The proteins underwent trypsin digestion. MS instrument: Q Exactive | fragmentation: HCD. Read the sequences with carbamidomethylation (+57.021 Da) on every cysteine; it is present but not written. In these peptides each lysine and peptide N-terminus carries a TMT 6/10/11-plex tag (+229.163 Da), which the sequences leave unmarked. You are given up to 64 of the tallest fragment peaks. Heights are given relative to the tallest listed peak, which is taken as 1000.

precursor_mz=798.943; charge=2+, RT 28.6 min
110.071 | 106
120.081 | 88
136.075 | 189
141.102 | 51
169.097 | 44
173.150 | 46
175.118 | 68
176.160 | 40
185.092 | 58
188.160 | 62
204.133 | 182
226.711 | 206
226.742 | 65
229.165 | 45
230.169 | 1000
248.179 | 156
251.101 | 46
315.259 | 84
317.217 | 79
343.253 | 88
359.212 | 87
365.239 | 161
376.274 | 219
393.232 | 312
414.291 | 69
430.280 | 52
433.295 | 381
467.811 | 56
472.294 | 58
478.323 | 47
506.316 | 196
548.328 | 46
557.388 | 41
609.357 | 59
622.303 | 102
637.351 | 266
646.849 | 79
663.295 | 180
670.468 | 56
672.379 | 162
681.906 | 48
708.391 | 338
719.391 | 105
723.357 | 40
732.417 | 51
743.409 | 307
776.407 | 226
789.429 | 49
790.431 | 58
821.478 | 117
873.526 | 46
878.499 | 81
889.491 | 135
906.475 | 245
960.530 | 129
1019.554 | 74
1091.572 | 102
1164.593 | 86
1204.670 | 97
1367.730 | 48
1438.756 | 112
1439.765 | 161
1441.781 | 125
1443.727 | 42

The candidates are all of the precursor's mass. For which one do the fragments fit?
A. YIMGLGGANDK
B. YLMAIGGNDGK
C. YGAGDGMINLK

Answer: B (YLMAIGGNDGK). Matched b and y fragment ions: 8 for A, 16 for B and 4 for C.

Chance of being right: 99%
Annotation: {"230.169": "intact tag", "433.295": "y2+", "708.391": "b4+", "393.232": "b1+", "637.351": "b3+", "776.407": "y6+", "376.274": "y1+", "506.316": "b2+", "136.075": "Y immonium", "365.239": "a1+", "889.491": "y7+", "960.530": "y8+", "821.478": "b5+", "719.391": "y5+", "1091.572": "y9+", "1204.670": "y10+", "1164.593": "b9+", "878.499": "b6+", "609.357": "a3+", "790.431": "prec-NH3++", "478.323": "a2+", "548.328": "y3+"}